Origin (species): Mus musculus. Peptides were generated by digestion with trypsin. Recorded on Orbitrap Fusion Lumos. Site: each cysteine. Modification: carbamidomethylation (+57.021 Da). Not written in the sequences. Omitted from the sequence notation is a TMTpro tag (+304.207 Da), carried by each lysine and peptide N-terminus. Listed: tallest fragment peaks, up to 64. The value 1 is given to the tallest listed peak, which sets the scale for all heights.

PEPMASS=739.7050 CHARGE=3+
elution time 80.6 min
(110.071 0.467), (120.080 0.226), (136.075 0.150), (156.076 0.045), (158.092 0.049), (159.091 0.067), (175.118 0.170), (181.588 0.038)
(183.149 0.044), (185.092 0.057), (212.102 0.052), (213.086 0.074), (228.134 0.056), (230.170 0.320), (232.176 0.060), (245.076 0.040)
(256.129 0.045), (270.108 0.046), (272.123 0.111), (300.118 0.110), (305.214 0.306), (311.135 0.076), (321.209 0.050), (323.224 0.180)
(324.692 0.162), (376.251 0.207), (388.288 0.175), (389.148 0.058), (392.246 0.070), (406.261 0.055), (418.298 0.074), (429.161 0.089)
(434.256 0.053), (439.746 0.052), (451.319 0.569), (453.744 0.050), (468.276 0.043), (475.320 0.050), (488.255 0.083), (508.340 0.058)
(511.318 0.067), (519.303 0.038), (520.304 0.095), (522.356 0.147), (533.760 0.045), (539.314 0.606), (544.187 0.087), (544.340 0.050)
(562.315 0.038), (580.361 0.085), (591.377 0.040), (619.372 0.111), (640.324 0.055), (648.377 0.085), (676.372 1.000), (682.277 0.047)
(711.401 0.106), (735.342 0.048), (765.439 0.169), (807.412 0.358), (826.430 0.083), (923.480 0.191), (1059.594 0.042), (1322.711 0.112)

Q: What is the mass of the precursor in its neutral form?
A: With 1.00728 as the proton mass, (m/z − 1.00728) × 3 = 2216.093 Da.

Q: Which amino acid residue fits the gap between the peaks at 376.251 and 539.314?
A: The peaks are 163.063 apart, matching tyrosine (Y) with residue mass 163.063.

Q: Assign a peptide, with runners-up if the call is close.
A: AYHMVCLDPDMEK (confidence 0.99)

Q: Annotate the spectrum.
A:
110.07 → imm H
136.08 → imm Y
185.09 → int(DP-CO)
213.09 → int(DP)
305.21 → intact tag
376.25 → b1
389.15 → int(CLD)
451.32 → y1
453.74 → b5²⁺
511.32 → a2
533.76 → b6²⁺
539.31 → b2
580.36 → y2
648.38 → a3
676.37 → b3
711.40 → y3
807.41 → b4
826.43 → y4
923.48 → y5

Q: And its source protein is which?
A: Chromodomain-helicase-DNA-binding protein 4 (Chd4, Q6PDQ2), residues 384 to 396.

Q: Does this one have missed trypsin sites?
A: No site was missed.